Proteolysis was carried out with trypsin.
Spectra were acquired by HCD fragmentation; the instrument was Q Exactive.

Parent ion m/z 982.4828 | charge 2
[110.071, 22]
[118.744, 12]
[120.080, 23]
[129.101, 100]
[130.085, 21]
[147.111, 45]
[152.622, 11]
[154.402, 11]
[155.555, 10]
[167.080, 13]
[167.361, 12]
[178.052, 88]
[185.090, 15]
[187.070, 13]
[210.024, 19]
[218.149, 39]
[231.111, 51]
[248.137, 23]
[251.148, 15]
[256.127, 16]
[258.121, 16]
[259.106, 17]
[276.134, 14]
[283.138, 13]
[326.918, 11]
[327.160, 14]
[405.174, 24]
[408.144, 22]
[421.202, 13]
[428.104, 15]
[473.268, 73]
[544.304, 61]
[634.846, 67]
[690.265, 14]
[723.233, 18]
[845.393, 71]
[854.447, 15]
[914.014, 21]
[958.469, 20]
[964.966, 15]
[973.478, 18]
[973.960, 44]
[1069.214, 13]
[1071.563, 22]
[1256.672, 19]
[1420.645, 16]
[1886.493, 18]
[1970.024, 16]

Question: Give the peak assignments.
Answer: 147.111 = y1 +K; 218.149 = y2 +A; 473.268 = y5 +PSA; 544.304 = y6 +A; 845.393 = y9 +GED; 958.469 = y10 +L; 1071.563 = y11 +L; 1256.672 = y13 +GK; 276.134 = b2 +QF; 405.174 = b3 +E; 1420.645 = b13; 129.101 = y1-H2O; 130.085 = y1-NH3; 258.121 = b2-H2O; 259.106 = b2-NH3; 690.265 = b6-H2O; 248.137 = a2; 973.478 = parent-H2O 2+; 973.960 = parent-NH3 2+; 167.080 = int. PS-H2O; 185.090 = int. PS; 187.070 = int. GE; 256.127 = int. APS; 120.080 = Imm-F

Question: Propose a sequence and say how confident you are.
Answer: QFETSDGKLLGEDAPSAAK (almost certain)

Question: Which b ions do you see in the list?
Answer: b2, b3 and b13.

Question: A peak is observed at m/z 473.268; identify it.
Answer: The m/z 473.268 peak is y5, meaning the last 5 residues (PSAAK), charge 1+.

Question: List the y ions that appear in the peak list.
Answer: y1, y2, y5, y6, y9, y10, y11 and y13.

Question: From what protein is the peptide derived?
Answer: ATP synthase subunit alpha (atpA, Q9K4D5), residues 511 to 529.